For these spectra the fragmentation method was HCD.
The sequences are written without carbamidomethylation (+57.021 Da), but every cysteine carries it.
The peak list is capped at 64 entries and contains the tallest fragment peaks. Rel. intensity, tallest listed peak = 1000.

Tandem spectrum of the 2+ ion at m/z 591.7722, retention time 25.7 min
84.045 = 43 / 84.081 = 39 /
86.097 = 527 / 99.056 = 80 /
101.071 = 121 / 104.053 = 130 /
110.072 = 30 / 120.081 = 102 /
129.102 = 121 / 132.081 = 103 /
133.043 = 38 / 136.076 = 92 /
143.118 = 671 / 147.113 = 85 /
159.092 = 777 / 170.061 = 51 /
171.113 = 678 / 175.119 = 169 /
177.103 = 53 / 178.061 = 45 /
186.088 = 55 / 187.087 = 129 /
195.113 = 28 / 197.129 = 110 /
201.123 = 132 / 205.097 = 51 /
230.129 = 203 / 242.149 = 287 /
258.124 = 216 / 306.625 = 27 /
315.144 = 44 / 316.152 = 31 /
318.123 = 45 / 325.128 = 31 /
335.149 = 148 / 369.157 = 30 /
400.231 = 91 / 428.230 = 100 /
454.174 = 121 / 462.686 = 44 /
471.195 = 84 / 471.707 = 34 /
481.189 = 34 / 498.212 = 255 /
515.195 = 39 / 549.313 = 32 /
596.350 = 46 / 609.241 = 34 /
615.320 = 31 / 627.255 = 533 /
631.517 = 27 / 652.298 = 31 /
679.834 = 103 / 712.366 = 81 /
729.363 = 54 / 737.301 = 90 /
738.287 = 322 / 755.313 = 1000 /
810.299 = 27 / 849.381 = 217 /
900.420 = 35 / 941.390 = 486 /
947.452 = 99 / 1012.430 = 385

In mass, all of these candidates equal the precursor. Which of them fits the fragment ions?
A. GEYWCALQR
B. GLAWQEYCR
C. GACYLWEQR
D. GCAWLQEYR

Selected: B, GLAWQEYCR.

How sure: 99%
Ion assignments: 84.05 is imm. E-H2O, 86.10 is imm. L/I, 101.07 is imm. Q, 133.04 is imm. C(cam), 136.08 is imm. Y, 143.12 is a2, 159.09 is imm. W, 171.11 is b2, 175.12 is y1, 230.13 is internal AW-CO, 242.15 is b3, 258.12 is internal AW, 315.14 is internal WQ, 318.12 is y2-NH3, 335.15 is y2, 369.16 is y5-H2O²⁺, 400.23 is a4, 428.23 is b4, 462.69 is y6-NH3²⁺, 471.20 is y6²⁺, 481.19 is y3-NH3, 498.21 is y3, 609.24 is y4-H2O, 627.26 is y4, 737.30 is y5-H2O, 738.29 is y5-NH3, 755.31 is y5, 941.39 is y6, 1012.43 is y7